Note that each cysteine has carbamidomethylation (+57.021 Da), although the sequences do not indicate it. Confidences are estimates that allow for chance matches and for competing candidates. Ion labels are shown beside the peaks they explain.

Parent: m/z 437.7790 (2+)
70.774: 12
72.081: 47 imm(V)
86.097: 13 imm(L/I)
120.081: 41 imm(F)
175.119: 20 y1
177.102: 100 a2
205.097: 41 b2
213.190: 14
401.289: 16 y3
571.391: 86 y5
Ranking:
1. GFVGLLLR: 99%
Monoisotopic mass: 873.5436 Da
Explained intensity: 93%
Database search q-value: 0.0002
Neutral mass: 873.543 Da
Residues the ladder does not order: G1-F2, G4-L5

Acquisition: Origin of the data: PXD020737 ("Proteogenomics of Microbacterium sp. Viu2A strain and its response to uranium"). Species sampled: Microbacterium sp. Experimental condition: strain: Viu2A. The sample was digested using trypsin. These spectra were measured on Q Exactive HF.